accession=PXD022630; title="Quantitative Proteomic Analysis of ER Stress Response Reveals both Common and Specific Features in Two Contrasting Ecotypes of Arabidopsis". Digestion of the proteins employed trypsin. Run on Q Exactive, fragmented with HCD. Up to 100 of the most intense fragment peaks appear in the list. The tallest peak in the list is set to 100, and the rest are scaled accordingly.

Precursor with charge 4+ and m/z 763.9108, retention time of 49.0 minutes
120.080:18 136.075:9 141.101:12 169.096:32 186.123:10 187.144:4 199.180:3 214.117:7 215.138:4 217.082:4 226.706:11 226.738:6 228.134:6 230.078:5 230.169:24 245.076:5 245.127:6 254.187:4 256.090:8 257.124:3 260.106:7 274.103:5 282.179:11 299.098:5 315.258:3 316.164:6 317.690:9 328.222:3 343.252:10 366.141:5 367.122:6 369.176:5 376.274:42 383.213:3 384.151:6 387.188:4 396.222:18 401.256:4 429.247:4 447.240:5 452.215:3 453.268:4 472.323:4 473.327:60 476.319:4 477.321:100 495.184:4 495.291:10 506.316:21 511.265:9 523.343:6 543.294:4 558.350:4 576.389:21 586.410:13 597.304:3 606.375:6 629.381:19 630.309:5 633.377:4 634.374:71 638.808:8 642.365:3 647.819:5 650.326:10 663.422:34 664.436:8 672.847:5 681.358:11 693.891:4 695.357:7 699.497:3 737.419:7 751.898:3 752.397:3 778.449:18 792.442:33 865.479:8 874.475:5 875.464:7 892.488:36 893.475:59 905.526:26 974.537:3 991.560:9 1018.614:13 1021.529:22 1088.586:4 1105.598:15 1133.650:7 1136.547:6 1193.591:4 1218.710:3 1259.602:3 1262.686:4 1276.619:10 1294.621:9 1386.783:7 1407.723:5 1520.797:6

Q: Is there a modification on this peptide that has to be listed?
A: Yes - a TMT 6/10/11-plex tag on the N-terminus and a TMT 6/10/11-plex tag on K23.

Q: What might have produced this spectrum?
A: (tmt)-LYQMQQNGTLLFPAINVNDSVTK(tmt) (90%)

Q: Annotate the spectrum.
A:
- immonium F, 120.080
- immonium Y, 136.075
- internal PA-CO, 141.101
- internal PA, 169.096
- internal NV-CO, 186.123
- internal TL-CO, 187.144
- internal NV, 214.117
- internal TL, 215.138
- internal IN, 228.134
- internal ND, 230.078
- cleaved tag, 230.169
- internal FP, 245.127
- internal QQ, 257.124
- internal QM, 260.106
- internal PAI, 282.179
- a1, 315.258
- internal FPA, 316.164
- internal TLL, 328.222
- b1, 343.252
- y1, 376.274
- internal PAIN, 396.222
- internal LFPA, 429.247
- y2, 477.321
- internal PAINV, 495.291
- b2, 506.316
- y3, 576.389
- a3, 606.375
- b3, 634.374
- y4, 663.422
- y4 isotope, 664.436
- y11++, 693.891
- y5, 778.449
- a5, 865.479
- y6-H2O, 874.475
- b5-H2O, 875.464
- y6, 892.488
- b5, 893.475
- y7-NH3, 974.537
- y7, 991.560
- b6, 1021.529
- y8-NH3, 1088.586
- y8, 1105.598
- b9-NH3, 1276.619
- y11, 1386.783